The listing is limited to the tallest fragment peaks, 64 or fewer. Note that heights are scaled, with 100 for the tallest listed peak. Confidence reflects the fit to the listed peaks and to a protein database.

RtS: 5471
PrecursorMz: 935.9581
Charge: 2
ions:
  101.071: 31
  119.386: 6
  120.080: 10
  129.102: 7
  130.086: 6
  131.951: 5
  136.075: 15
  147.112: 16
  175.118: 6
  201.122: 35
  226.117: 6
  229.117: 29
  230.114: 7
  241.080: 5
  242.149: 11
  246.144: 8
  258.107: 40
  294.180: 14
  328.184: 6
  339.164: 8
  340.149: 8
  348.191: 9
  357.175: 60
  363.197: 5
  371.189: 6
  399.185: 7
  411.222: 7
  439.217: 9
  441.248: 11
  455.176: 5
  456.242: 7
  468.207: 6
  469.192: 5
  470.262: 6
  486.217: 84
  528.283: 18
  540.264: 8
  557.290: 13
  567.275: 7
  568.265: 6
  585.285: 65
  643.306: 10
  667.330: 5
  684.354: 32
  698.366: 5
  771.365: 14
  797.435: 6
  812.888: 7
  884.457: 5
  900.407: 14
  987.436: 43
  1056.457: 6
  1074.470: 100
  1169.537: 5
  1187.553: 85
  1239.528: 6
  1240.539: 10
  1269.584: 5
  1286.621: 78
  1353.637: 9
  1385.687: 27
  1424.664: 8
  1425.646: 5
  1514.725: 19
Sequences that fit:
1. DLQEVVLSSEQDSFFK: 0.99
Molecular formula: C83H127N19O30; Mass error: +1.1 ppm; Matched intensity: 86%; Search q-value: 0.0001
Peak labels: y1 (147.112), y2 (294.180), y3 (441.248), y4 (528.283), y5 (643.306), y6 (771.365), y7 (900.407), y8 (987.436), y9 (1074.470), y10 (1187.553), y11 (1286.621), y12 (1385.687), y13 (1514.725), b2 (229.117), b3 (357.175), b4 (486.217), b5 (585.285), b6 (684.354), b7 (797.435), y1-H2O (129.102), y1-NH3 (130.086), y9-H2O (1056.457), y10-H2O (1169.537), y11-NH3 (1269.584), y14-H2O^2 (812.888), b3-H2O (339.164), b3-NH3 (340.149), b4-H2O (468.207), b4-NH3 (469.192), b5-H2O (567.275), b6-NH3 (667.330), a2 (201.122), a5 (557.290), internal QE-CO (230.114), internal LQ (242.149), internal QE (258.107), internal EVV (328.184), internal LQE (371.189), internal QEVV (456.242), internal LQEV (470.262), imm. Q (101.071), imm. F (120.080)

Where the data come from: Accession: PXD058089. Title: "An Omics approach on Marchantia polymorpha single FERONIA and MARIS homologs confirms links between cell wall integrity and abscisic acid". The biological source of the sample is Marchantia polymorpha. Recorded for this sample: run type: fraction series; material: thallus with rhizoids; pooled conditions: Tak-1, Tak-2, Mpfer-1, Mpmri-1; extract: strong cation exchange fractionation; fraction: SCX fraction 6. Digested with trypsin. Instrument used: Q Exactive Plus. Fragmentation used: HCD.